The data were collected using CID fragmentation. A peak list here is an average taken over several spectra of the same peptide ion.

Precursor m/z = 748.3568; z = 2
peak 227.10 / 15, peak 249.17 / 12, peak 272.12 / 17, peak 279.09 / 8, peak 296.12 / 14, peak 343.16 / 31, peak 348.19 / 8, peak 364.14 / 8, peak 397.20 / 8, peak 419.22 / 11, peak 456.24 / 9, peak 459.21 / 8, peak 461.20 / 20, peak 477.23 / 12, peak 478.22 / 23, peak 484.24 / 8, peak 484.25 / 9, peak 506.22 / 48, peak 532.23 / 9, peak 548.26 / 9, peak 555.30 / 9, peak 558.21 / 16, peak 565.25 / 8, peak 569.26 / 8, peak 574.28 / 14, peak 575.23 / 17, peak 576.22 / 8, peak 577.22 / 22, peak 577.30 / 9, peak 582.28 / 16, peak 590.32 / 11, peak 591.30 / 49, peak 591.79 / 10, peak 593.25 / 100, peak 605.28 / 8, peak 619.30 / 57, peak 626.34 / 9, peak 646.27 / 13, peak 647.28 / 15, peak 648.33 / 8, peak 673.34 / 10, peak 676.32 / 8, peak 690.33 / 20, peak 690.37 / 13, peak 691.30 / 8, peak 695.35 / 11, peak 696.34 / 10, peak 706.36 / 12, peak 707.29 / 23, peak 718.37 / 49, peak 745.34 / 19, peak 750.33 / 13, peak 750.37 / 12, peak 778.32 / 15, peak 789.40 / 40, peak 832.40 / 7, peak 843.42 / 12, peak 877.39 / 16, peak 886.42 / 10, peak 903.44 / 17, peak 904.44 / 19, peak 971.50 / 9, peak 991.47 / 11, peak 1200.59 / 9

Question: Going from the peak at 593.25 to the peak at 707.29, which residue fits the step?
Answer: With a residue mass of 114.04, asparagine (N) matches the gap of 114.04.

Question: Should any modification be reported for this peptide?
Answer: No, there is none to report.

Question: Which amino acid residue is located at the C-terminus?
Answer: That is asparagine (N).

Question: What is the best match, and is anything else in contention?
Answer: AAEAYLVANPEAYN
Reliability: 99%

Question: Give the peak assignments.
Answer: 227.10 is internal PE; 272.12 is b3; 279.09 is y2-NH3; 296.12 is y2; 343.16 is b4; 348.19 is internal AYL; 364.14 is internal EAY; 461.20 is internal PEAY; 477.23 is internal EAYL; 478.22 is a5; 506.22 is b5; 575.23 is y5-H2O; 576.22 is y5-NH3; 591.30 is a6; 593.25 is y5; 619.30 is b6; 690.37 is a7; 707.29 is y6; 718.37 is b7; 778.32 is y7; 789.40 is b8; 877.39 is y8; 886.42 is b9-NH3; 903.44 is b9; 904.44 is b9+i

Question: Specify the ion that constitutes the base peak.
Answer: The identity of the m/z 593.25 peak is y5: the last 5 residues (PEAYN), charge 1+.

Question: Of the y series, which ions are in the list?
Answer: y2, y5, y6, y7 and y8.

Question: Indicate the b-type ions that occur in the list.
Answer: b3, b4, b5, b6, b7, b8 and b9.